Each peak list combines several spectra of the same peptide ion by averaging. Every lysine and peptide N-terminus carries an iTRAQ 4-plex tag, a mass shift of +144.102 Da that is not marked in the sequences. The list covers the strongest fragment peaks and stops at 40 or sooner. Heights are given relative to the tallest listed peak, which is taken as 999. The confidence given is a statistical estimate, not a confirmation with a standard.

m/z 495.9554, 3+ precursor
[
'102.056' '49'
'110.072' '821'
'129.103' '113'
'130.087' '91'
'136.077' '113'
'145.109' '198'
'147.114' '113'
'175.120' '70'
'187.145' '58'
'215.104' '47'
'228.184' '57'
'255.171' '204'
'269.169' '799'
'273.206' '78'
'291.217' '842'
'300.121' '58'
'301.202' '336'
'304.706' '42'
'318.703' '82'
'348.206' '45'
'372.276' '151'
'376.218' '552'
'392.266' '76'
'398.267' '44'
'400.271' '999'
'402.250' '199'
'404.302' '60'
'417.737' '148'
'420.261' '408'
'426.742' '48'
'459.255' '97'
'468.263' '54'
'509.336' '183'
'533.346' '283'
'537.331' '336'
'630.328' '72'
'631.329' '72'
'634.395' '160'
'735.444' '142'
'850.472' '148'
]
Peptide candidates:
- GVVHVDTTLEK (99%)
Mods: only the fixed ones; Backbone bonds with an ion: 9 of 10; Residues whose order the peaks leave open: G1-V2
Explained peaks:
ion	m/z
immonium E	102.056
immonium H	110.072
whole tag	145.109
int(VD)	215.104
b(4)++	269.169
a(2)+	273.206
y(1)+	291.217
b(2)+	301.202
b(5)++	318.703
a(3)+	372.276
b(6)++	376.218
b(3)+	400.271
y(2)-H2O+	402.250
b(7)-H2O++	417.737
y(2)+	420.261
b(7)++	426.742
b(8)-H2O++	468.263
a(4)+	509.336
y(3)+	533.346
b(4)+	537.331
y(4)+	634.395
y(5)+	735.444
y(6)+	850.472

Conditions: Species of origin: Plasmodium falciparum. Note that fragmentation was by HCD.